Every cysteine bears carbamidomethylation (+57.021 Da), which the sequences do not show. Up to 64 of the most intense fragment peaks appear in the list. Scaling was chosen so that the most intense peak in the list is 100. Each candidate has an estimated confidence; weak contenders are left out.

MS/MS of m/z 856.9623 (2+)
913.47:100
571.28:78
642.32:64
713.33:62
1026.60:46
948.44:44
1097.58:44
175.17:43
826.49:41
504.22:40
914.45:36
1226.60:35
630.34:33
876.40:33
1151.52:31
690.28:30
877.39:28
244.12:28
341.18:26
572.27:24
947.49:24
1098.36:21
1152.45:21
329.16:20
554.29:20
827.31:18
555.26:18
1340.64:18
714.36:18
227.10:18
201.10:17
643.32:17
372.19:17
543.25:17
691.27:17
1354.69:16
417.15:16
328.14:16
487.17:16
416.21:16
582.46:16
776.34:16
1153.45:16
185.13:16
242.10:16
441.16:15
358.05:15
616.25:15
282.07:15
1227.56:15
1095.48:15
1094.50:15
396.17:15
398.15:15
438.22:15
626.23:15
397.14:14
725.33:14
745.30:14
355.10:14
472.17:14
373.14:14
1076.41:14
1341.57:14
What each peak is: y1+ +R 175.17, y5+ 571.28, y6+ +A 642.32, y7+ +A 713.33, y8+ +L 826.49, y9+ +S 913.47, y10+ +L 1026.60, y11+ +A 1097.58, y12+ +E 1226.60, y13+ +Q 1354.69, b2+ +VT 201.10, b5+ +ASQ 487.17, b6+ +E 616.25, y5-NH3+ 554.29, b4-H2O+ 341.18, a3+ 244.12, y5+ iso1 572.27, y6+ iso1 643.32, y7+ iso1 714.36, y8+ iso1 827.31, y9+ iso1 914.45, y12+ iso1 1227.56
Hits:
#1 VTASQEALSLAAPALDR, probability 0.99
Theoretical neutral mass: 1711.9105 Da | Precursor mass error: -0.2 ppm | Intensity explained: 49% | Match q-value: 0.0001 | Protein: Uncharacterized protein (Tery_4120, Q10X96) | Location: 80-96 | Protein's organism: Trichodesmium erythraeum

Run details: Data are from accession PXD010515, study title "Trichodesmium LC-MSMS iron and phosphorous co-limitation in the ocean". Origin (species): Trichodesmium erythraeum IMS101. Sample details: strain: IMS101. Protease used: trypsin. The mass spectrometer used for acquisition was Orbitrap Fusion. Fragment tolerance: 0.5 m/z.